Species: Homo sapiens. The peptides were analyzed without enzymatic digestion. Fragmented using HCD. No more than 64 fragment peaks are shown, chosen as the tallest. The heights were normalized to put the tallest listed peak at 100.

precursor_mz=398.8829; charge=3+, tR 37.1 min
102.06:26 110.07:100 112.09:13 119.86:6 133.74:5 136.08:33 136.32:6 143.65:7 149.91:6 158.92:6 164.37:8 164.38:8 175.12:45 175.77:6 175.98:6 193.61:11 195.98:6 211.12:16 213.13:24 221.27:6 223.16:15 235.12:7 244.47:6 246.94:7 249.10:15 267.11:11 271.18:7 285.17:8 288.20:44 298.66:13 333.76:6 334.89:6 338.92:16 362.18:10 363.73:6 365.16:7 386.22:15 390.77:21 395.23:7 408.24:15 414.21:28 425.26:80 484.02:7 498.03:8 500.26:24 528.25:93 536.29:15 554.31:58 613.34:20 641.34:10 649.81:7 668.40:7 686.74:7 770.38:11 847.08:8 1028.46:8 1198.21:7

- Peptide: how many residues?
  It has 10 residues.

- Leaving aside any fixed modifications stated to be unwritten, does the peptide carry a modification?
  No modification to report.

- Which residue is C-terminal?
  Arginine (R)

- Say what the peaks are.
  y(1) +R (175.12), y(2) +L (288.20), y(3) +H (425.26), y(3)++ (213.13), y(4) +E (554.31), b(3) +ARG (285.17), b(4) +E (414.21), b(5) +N (528.25), b(6) +L (641.34), b(7) +E (770.38), y(2)-NH3 (271.18), y(3)-NH3 (408.24), y(4)-H2O (536.29), b(2)-NH3 (211.12), a(4) (386.22), a(5) (500.26), a(6) (613.34), internal-EH-H2O (249.10), internal-EH (267.11), Imm-E (102.06), Imm-H (110.07), Imm-R-NH3 (112.09)

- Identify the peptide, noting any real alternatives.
  ARGENLEHLR
Reliability: very strong

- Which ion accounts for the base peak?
  m/z: 110.07 | Ion: Imm-H | Description: the immonium ion of histidine

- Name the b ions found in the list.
  b3, b4, b5, b6 and b7.

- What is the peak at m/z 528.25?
  For m/z 528.25, the assignment is b(5): the first 5 residues (ARGEN), charge 1+.

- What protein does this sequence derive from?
  Vesicle-associated membrane protein 8 (VAMP8, Q9BV40), residues 36 to 45.